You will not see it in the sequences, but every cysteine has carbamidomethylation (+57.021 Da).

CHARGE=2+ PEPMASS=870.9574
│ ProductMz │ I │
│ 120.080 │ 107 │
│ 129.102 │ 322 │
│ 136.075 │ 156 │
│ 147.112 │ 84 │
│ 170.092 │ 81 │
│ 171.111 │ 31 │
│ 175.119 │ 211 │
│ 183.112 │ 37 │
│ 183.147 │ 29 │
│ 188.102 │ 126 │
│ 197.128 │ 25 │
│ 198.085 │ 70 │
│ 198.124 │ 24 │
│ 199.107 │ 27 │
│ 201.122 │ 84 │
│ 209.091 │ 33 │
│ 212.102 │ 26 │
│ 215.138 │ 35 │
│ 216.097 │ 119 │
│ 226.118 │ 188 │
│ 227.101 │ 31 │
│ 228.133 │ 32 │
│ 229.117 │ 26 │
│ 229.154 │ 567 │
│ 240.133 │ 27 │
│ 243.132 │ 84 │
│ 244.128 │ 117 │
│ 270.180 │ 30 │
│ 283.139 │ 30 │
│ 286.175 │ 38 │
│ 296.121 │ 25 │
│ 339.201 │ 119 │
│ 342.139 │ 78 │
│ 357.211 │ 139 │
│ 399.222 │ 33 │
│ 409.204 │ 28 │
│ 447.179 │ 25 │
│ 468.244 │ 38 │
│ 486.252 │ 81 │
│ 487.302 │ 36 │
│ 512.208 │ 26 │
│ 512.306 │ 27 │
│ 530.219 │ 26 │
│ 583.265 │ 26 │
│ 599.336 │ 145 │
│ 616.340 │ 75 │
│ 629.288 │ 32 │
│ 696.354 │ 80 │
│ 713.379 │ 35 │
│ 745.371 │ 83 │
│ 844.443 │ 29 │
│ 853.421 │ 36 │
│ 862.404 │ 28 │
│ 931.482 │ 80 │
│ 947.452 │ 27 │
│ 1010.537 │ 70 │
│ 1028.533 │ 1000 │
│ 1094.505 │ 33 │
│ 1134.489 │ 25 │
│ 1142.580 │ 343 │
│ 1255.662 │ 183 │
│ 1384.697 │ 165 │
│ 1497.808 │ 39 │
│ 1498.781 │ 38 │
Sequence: DKLELNPSVEEGGVVR (confident, 99%)
Chemical formula: C74H125N21O27
Calculated monoisotopic mass: 1739.9054 Da
Intensity explained: 59%
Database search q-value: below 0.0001
Residues whose order the peaks leave open: D1-K2, G12-V15
Labelled peaks:
175.119 → y1
487.302 → y5
616.340 → y6
745.371 → y7
844.443 → y8
931.482 → y9
1028.533 → y10
1142.580 → y11
1255.662 → y12
1384.697 → y13
1497.808 → y14
244.128 → b2
357.211 → b3
486.252 → b4
599.336 → b5
713.379 → b6
1010.537 → y10-18
226.118 → b2-18
227.101 → b2-17
339.201 → b3-18
468.244 → b4-18
696.354 → b6-17
201.122 → VE-28 internal
212.102 → NP internal
215.138 → LE-28 internal
228.133 → LN internal
229.117 → VE internal
243.132 → LE internal

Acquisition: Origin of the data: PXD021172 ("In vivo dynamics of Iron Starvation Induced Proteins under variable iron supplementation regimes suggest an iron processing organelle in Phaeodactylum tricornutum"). The biological material was derived from Phaeodactylum tricornutum. Sample conditions: material: cells. Peptides were produced with trypsin as the protease. The data come from Q Exactive Plus.